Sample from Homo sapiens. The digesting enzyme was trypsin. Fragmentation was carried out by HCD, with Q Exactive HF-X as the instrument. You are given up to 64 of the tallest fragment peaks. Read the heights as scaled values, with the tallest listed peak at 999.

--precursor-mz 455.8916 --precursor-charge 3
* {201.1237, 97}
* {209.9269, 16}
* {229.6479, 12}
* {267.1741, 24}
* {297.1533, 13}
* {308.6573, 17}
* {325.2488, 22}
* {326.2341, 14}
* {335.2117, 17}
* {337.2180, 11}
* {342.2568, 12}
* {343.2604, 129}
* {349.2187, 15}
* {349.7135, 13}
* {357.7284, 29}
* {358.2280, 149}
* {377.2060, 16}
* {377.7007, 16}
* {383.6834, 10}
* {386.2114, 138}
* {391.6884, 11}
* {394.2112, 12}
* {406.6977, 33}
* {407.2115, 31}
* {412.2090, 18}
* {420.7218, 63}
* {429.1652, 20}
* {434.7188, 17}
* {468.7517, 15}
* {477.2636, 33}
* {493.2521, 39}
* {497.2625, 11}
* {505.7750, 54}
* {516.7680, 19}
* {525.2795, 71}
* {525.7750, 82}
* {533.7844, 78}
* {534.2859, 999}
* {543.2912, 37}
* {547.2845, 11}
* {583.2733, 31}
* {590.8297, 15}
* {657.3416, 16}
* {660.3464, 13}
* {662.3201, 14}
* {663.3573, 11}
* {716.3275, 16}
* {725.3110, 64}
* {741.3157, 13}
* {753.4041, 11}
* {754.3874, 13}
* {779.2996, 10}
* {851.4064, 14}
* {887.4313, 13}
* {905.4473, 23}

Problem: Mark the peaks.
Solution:
201.1237	b_2
229.6479	y_3++
297.1533	b_4-H2O
325.2488	y_2-H2O
326.2341	y_2-NH3
343.2604	y_2
377.2060	y_6-H2O++
377.7007	y_6-NH3++
386.2114	y_6++
420.7218	y_7-H3PO4++
429.1652	PSED internal
477.2636	y_8-H3PO4++
505.7750	y_9-H3PO4++
534.2859	y_10-H3PO4++
583.2733	y_10++
590.8297	y_11-H3PO4++
657.3416	y_5-NH3
753.4041	y_6-H2O
754.3874	y_6-NH3

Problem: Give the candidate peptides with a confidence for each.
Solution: {"SLGGIS[Phospho]PSEDR[Label:13C(6)]R[Label:13C(6)]": "99%"}